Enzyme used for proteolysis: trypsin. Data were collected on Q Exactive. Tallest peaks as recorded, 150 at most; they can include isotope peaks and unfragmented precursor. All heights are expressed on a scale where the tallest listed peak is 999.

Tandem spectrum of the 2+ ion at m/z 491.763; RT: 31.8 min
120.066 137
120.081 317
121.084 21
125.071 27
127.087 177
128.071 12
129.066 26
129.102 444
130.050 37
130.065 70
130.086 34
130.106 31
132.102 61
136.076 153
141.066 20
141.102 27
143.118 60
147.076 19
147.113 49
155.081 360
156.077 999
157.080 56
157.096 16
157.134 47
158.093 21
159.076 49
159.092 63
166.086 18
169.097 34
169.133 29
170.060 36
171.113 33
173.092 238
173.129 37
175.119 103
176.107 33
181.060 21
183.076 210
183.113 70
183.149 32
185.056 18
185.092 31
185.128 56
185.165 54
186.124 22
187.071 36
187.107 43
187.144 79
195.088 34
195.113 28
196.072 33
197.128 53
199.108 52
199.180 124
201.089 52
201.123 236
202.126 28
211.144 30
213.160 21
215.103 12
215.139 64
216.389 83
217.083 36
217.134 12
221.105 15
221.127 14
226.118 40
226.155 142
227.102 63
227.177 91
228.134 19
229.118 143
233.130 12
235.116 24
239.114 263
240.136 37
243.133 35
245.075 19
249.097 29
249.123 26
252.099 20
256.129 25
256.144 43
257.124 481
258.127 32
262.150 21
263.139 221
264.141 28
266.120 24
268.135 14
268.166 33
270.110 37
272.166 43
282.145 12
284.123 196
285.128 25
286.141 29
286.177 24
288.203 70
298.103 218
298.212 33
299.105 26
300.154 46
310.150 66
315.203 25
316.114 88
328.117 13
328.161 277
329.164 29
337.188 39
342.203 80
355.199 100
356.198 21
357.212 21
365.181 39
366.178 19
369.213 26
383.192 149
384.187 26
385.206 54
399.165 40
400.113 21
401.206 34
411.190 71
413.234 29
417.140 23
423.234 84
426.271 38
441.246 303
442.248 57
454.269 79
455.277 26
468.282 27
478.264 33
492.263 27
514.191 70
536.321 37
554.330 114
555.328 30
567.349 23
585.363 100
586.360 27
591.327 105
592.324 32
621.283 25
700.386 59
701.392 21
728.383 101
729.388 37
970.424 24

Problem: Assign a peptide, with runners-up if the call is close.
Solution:
1. EADLILATH (prob. 99%)

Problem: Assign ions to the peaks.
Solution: 156.08 y1 | 157.08 y1 isotope | 173.09 a2 | 183.08 b2-18 | 201.09 b2 | 221.13 y4^2 | 239.11 y2-18 | 257.12 y2 | 258.13 y2 isotope | 268.17 int(LAT-18) | 286.18 int(LAT) | 298.10 b3-18 | 298.21 int(ILA) | 299.11 b3-18 isotope | 300.15 int(ADL) | 310.15 y3-18 | 316.11 b3 | 328.16 y3 | 329.16 y3 isotope | 342.20 int(DLI) | 411.19 b4-18 | 423.23 y4-18 | 441.25 y4 | 442.25 y4 isotope | 536.32 y5-18 | 554.33 y5

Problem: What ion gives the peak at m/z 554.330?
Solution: m/z 554.330: y5, the last 5 residues (ILATH), charge 1+.

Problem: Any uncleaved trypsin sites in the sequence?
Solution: None were missed.

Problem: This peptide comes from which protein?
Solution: PHD-type domain-containing protein (CC77DRAFT_1033834, A0A177DDF2, Alternaria alternata), residues 376 to 384; number of other genes with the same peptide: 2.

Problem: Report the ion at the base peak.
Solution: m/z 156.077 is identified as y1, representing the last residue (H), charge 1+.